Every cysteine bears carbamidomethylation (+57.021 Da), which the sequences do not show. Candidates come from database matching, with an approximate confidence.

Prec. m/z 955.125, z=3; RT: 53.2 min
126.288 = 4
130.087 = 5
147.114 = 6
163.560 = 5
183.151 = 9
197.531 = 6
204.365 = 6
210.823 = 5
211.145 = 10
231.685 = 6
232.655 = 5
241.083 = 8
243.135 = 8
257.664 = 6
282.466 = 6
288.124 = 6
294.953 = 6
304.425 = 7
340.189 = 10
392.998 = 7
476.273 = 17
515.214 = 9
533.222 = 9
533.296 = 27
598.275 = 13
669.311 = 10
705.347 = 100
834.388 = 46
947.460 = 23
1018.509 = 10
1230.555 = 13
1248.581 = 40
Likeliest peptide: TGSSEAPVSFDGLPLEEEALEGDGSLEK, 90%
Modified residues: none
Molecular formula: C122H191N29O50
Calculated mass: 2862.3295 Da
Bonds covered: 8 of 27
Order not fixed by the main ion series: T1-A6, P7-L13, P14-E18, A19-L20, G22-D23, S25-E27
Fragment matches: y_1-NH3 (130.087); y_1 (147.114); int. LP-CO (183.151); int. LP (211.145); int. LE (243.135); int. PLE (340.189); y_4 (476.273); b_6-H2O (515.214); b_6 (533.222); y_5 (533.296); int. PLEEE (598.275); int. PLEEEA (669.311); y_7 (705.347); y_8 (834.388); y_10 (1018.509); b_13 (1248.581)

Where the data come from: Biological source: Homo sapiens. The fragmentation method was HCD.